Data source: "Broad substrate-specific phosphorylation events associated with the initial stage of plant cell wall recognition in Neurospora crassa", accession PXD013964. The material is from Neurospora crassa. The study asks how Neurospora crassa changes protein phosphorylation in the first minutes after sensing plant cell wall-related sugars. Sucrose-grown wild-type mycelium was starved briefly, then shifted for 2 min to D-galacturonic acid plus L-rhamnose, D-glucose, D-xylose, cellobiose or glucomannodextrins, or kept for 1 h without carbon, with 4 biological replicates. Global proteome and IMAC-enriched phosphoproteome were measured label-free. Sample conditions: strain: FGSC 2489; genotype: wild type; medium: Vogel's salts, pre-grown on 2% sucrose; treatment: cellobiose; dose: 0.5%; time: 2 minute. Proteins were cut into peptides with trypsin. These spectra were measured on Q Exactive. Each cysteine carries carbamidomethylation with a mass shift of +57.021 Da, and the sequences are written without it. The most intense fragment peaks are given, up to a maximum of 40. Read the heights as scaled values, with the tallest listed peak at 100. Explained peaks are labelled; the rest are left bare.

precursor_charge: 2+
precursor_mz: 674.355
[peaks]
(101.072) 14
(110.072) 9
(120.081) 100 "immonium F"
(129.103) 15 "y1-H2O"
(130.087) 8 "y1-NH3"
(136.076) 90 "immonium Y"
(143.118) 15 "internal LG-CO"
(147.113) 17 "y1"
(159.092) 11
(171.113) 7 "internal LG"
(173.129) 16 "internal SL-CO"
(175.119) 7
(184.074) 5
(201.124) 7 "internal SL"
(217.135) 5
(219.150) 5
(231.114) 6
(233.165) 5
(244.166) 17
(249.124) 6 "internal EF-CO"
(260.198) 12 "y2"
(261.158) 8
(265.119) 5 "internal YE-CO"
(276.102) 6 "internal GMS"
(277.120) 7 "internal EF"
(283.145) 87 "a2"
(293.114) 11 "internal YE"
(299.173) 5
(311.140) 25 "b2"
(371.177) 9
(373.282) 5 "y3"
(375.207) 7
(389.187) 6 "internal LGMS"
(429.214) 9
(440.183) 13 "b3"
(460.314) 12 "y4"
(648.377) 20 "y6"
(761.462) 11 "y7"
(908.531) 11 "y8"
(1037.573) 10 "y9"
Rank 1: FYEFLGMSLLK
Reliability: 0.99
Theoretical neutral mass: 1346.6944 Da | Explained intensity: 81% | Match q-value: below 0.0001 | Taxon: Neurospora crassa | Precursor neutral mass: 1346.695 Da | Order taken from the database: F1-Y2, G6-M7